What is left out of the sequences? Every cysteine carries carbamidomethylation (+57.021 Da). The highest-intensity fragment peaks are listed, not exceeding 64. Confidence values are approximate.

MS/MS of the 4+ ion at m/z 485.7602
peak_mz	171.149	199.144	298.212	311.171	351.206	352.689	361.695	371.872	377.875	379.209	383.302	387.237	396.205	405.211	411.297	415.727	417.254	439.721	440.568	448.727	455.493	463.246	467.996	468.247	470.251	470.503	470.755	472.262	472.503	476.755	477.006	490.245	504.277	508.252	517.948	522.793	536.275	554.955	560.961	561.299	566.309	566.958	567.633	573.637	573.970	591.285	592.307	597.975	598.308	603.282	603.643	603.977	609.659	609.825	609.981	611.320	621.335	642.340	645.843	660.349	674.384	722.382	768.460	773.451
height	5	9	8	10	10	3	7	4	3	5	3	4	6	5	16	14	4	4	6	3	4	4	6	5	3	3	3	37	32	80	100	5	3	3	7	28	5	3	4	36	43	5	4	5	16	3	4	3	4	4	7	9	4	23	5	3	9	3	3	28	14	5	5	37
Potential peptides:
  LQHLETSSTLEGNINRK (very strong, 99%)
Modifications: none | Molecular formula: C81H138N26O29 | Intensity explained: 31% | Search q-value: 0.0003 | Source protein: Protein shisa-like-2B (Shisal2b, Q9D1Y9) | Location: 106-122 | Measured neutral mass: 1939.012 Da
Ion assignments:
b5++: 311.171
y6++: 351.206
b6-H2O++: 352.689
b6++: 361.695
y10+++: 377.875
b3: 379.209
b7-H2O++: 396.205
b7++: 405.211
y7++: 415.727
y3: 417.254
b8-H2O++: 439.721
y12+++: 440.568
b8++: 448.727
b9-H2O++: 490.245
internal QHLE: 508.252
y9++: 522.793
y10++: 566.309
y15+++: 566.958
y11++: 609.825
b5: 621.335
y12++: 660.349
b6: 722.382

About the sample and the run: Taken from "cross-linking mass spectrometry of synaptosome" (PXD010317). The biological material was derived from Mus musculus. Protein digestion was performed with trypsin. The spectra come from LTQ Orbitrap Elite, and fragmentation was by CID.